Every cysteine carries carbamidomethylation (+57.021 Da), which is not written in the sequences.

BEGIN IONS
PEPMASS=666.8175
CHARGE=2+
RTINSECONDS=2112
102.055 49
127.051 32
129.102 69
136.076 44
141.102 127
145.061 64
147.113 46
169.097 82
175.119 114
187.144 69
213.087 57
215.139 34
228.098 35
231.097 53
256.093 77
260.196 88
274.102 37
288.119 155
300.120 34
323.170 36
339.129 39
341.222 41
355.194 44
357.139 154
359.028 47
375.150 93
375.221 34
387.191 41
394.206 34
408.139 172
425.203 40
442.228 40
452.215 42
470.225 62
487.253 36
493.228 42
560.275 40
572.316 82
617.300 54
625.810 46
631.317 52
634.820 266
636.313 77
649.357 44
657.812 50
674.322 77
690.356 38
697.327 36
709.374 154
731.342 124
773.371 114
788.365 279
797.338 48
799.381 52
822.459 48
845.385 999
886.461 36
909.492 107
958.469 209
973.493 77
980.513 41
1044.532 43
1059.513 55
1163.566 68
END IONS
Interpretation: GGSSASLHNSLM[Oxidation]R, probability 90%
PTMs: oxidation on M12
Chemical formula: C52H89N19O20S
Theoretical neutral mass: 1331.6252 Da
Bond coverage: 6 of 12
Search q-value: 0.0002
From protein: Sodium/potassium/calcium exchanger 2 (Slc24a2, Q8BUN9)
Precursor neutral mass: 1331.620 Da
Fragment annotation: 175.119 is y1 | 636.313 is y5 | 773.371 is y6 | 387.191 is y6(2+) | 886.461 is y7 | 973.493 is y8 | 487.253 is y8(2+) | 1044.532 is y9 | 560.275 is b7 | 697.327 is b8 | 572.316 is y5-CH4SO | 709.374 is y6-CH4SO | 355.194 is y6-CH4SO(2+) | 822.459 is y7-CH4SO | 909.492 is y8-CH4SO | 634.820 is p-CH4SO(2+) | 657.812 is p-H2O(2+)

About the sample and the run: The sample was obtained from Mus musculus. Recorded for this sample: genotype: wild type; material: forebrain; extract: integral membrane fraction (carbonate-extracted); time: adult. Proteins were digested with trypsin.